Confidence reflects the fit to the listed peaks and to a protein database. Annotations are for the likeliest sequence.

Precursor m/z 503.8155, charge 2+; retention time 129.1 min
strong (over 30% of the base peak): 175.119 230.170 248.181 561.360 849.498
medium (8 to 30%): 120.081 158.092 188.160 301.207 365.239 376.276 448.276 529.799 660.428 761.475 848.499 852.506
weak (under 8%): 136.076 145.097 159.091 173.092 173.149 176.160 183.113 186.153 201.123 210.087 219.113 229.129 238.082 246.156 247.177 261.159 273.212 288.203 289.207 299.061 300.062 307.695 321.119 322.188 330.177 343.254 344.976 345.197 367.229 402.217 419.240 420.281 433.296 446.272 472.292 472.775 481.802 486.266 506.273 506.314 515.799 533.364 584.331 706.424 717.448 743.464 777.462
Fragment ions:
- y1, 175.119
- y2, 246.156
- y4, 446.272
- y6, 706.424
- b1, 301.207
- b2, 448.276
- b3, 561.360
- b4, 660.428
- b5, 761.475
- y1-17, 158.092
- y2-17, 229.129
- y3-17, 330.177
- b5-18, 743.464
- a1, 273.212
- a2, 420.281
- a3, 533.364
- imm(F), 120.081
- whole tag, 230.170
Peptide: (+229.16)-AFLVTAR - near certain, 98%
Modified residues: a TMT 6/10/11-plex tag on the N-terminus; Calculated mass: 1005.6174 Da; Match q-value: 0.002; Source protein: F-actin-uncapping protein LRRC16A (CARMIL1, Q5VZK9); Residues: 53-59; Organism: Homo sapiens; Measured neutral mass: 1005.616 Da; Order not shown by the fragments: none

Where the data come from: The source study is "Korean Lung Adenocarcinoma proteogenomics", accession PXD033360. Derived from Homo sapiens. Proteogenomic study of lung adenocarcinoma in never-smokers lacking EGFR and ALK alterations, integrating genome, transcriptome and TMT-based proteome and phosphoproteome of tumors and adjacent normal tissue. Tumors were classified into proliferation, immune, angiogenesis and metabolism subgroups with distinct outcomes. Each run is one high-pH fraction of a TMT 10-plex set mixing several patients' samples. The sample: material: lung tissue; clinical group: never-smoker lung adenocarcinoma without EGFR or ALK alteration; extract: tryptic peptides, high-pH reversed-phase fraction, global proteome; fraction: 1. Protein cleavage by trypsin. MS2 spectra: HCD, acquired on Q Exactive.